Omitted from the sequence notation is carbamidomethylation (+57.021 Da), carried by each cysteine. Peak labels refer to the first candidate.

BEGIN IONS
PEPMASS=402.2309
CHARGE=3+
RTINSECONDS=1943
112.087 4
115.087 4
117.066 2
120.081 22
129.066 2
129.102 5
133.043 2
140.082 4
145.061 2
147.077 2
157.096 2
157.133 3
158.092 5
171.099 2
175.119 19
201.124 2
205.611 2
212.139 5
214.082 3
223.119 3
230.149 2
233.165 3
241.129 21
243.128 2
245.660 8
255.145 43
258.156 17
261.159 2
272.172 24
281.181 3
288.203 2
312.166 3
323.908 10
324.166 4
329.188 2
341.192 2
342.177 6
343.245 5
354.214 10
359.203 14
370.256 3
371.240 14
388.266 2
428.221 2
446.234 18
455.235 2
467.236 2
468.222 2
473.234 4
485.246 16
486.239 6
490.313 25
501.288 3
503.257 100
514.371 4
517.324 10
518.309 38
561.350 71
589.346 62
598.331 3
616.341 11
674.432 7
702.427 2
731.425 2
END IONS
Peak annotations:
503.257: y(5)
561.350: a(5)
589.346: b(5)
255.145: y(2)-NH3
518.309: b(4)
490.313: a(4)
272.172: y(2)
120.081: immonium F
241.129: b(2)-NH3
175.119: y(1)
446.234: y(4)
258.156: b(2)
485.246: y(5)-H2O
359.203: y(3)
371.240: b(3)
616.341: y(6)
354.214: b(3)-NH3
674.432: a(6)
342.177: y(3)-NH3
158.092: y(1)-NH3
343.245: a(3)
112.087: immonium R-NH3
233.165: internal LF-CO
598.331: y(6)-H2O
243.128: y(5)-H2O++
145.061: internal GS
171.099: y(3)-H2O++
117.066: internal GS-CO
702.427: b(6)
428.221: y(4)-H2O
261.159: internal LF
341.192: y(3)-H2O
First choice: TRLFALGSSPR
Probability: 99%
Alternative assignments: none in contention
Modified residues: none
Formula: C53H89N17O15
Monoisotopic mass: 1203.6724 Da
Precursor mass error: -1.3 ppm
Intensity explained: 84%
Neutral mass: 1203.671 Da
Order taken from the database: T1-R2

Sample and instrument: The sample: run type: standard. Fragment ions were generated by HCD. No biological sample was used; the peptides were synthesised.